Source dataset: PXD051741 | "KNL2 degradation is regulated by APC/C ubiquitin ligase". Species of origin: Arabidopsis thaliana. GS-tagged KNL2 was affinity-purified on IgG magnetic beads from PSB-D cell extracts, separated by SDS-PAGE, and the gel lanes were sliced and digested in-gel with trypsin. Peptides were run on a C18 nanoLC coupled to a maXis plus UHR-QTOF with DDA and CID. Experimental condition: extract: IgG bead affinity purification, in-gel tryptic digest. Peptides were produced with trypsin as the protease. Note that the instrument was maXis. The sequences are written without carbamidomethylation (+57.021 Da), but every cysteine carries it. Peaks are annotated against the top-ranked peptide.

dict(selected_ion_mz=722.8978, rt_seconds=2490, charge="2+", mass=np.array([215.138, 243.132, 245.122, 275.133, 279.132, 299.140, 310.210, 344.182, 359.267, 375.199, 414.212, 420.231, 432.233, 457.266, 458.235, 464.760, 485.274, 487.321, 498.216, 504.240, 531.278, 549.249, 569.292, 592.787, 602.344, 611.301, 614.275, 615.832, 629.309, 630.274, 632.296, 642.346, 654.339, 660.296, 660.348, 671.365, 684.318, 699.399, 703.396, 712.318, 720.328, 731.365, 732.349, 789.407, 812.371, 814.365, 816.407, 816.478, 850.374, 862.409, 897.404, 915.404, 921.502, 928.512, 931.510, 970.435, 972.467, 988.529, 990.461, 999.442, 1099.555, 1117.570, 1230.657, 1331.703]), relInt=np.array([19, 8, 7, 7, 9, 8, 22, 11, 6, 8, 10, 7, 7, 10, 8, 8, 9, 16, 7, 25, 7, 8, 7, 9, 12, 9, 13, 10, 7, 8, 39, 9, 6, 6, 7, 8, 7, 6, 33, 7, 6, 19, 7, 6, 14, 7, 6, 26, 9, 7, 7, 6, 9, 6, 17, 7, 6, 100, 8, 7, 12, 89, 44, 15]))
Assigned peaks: 359.267 (y3 +VIK) | 487.321 (y4 +Q) | 602.344 (y5 +D) | 703.396 (y6 +T) | 816.478 (y7 +L) | 931.510 (y8 +D) | 988.529 (y9 +G) | 1117.570 (y10 +E) | 1230.657 (y11 +I) | 615.832 (y11^2) | 1331.703 (y12 +T) | 215.138 (b2 +IT) | 457.266 (b4 +IE) | 629.309 (b6 +GD) | 1099.555 (y10-18) | 310.210 (b3-18) | 611.301 (b6-18) | 243.132 (int(IE)) | 344.182 (int(TIE))
Match: ITIEGDLTDQVIK
Conf.: 0.99
Mods: none
Elemental formula: C63H109N15O23
Mass error: -0.7 ppm
Matched intensity: 53%
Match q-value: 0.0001
Observed mass: 1443.781 Da
Residues the ladder does not order: V11-K13